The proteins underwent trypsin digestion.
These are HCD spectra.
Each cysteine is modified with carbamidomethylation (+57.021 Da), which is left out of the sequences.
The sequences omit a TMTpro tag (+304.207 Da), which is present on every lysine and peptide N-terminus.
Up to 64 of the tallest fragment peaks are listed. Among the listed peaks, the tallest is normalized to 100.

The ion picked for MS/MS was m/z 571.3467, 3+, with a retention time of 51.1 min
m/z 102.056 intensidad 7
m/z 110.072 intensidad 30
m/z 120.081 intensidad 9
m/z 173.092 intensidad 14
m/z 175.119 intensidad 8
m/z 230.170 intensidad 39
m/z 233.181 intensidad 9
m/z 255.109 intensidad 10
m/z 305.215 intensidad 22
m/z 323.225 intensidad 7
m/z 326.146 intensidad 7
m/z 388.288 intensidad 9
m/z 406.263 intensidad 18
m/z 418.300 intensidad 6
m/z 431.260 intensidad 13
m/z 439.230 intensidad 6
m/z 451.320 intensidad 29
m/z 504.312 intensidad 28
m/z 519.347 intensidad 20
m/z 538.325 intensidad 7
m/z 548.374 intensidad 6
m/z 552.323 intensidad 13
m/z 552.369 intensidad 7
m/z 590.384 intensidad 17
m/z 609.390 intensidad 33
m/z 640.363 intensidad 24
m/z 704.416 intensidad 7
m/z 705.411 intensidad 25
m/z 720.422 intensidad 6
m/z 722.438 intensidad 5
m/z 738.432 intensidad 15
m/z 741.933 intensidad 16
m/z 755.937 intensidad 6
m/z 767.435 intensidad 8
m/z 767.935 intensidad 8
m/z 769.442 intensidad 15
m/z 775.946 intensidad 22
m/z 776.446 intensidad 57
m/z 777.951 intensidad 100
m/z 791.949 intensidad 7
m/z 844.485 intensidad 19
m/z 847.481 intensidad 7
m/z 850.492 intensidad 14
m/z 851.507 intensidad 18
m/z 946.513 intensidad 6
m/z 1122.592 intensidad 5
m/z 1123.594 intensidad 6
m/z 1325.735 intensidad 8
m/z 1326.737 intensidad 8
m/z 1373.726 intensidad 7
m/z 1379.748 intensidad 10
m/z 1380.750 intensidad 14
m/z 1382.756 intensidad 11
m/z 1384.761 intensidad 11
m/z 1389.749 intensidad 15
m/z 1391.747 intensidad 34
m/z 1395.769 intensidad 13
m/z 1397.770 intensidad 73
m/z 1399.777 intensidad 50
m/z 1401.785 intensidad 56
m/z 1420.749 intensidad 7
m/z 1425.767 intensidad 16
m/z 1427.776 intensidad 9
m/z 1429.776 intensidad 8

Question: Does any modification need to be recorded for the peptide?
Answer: No, there is none to report.

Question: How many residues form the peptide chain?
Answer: It contains 10 residues.

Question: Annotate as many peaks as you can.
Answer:
* 451.320 = y1
* 552.369 = y2
* 609.390 = y3
* 738.432 = y4
* 504.312 = y6++
* 406.263 = b1
* 519.347 = b2
* 590.384 = b3
* 705.411 = b4
* 431.260 = b5++
* 552.323 = b7++
* 720.422 = y4-H2O
* 844.485 = b5-NH3
* 102.056 = imm. E
* 305.215 = tag ion

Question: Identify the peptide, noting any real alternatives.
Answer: TLADRLEGTK (prob. 99%)